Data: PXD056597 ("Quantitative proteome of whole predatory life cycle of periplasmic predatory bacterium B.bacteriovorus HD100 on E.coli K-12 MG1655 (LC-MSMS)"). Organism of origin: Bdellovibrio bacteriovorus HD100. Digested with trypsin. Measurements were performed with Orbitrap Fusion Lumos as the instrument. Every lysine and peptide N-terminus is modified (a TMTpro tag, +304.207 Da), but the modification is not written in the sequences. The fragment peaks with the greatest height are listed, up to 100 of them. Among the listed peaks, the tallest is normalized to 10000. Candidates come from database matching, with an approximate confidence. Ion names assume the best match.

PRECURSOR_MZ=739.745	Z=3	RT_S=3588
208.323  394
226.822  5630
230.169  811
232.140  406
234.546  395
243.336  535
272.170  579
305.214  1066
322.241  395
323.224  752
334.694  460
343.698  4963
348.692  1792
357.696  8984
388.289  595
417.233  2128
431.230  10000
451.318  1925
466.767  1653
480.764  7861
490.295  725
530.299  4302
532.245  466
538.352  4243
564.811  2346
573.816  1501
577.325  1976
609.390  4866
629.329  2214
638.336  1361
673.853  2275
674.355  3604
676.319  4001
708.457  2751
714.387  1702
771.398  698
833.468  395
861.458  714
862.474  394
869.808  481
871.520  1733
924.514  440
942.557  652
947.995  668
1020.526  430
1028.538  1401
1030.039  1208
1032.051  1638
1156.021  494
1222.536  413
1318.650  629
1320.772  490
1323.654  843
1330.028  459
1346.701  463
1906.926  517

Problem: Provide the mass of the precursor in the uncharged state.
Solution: The neutral mass is 2216.213 Da, from (m/z − 1.00728) × 3.

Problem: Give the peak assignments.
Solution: 451.318 (y1 +K), 538.352 (y2 +S), 609.390 (y3 +A), 708.457 (y4 +V), 871.520 (y5 +Y), 942.557 (y6 +A), 490.295 (b2 +GQ), 577.325 (b3 +S), 714.387 (b4 +H), 357.696 (b4^2+), 861.458 (b5 +F), 431.230 (b5^2+), 480.764 (b6^2+ +V), 530.299 (b7^2+ +V), 573.816 (b8^2+ +S), 638.336 (b9^2+ +E), 1346.701 (b10 +A), 673.853 (b10^2+), 348.692 (b4-H2O^2+), 564.811 (b8-H2O^2+), 629.329 (b9-H2O^2+), 305.214 (tag ion), 674.355 (b10^2+ iso1)

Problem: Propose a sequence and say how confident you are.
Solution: GQSHFVVSEAYVASK
Chance of being right: 0.99